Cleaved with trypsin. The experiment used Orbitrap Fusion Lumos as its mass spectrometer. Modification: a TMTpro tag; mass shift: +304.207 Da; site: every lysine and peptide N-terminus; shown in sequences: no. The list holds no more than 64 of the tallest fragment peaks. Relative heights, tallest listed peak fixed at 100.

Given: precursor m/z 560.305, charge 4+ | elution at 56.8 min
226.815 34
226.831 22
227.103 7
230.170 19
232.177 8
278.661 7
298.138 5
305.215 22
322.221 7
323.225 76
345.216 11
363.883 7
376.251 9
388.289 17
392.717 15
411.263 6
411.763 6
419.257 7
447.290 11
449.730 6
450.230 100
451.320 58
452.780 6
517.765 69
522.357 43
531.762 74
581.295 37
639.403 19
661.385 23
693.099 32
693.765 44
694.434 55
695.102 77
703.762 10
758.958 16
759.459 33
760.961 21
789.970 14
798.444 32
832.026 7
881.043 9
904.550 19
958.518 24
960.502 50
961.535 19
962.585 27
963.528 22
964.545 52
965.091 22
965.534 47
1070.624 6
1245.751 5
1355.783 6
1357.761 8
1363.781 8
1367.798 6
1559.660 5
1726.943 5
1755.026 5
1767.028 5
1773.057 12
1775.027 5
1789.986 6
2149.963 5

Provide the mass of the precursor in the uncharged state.
Using (m/z − 1.00728) × 4, the mass is 2237.191 Da.

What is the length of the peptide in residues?
Peptide length = 14 residues.

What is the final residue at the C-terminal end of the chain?
It is lysine (K).

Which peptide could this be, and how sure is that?
NHLDDYVIGQEQAK
Confidence: confident, 99%

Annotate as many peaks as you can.
| m/z | ion |
|---|---|
| 278.661 | b2^2+ |
| 305.215 | whole tag |
| 392.717 | b4^2+ |
| 419.257 | b1 |
| 450.230 | b5^2+ |
| 451.320 | y1 |
| 522.357 | y2 |
| 531.762 | b6^2+ |
| 581.295 | b7^2+ |
| 964.545 | y6 |

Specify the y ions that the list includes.
y1, y2 and y6.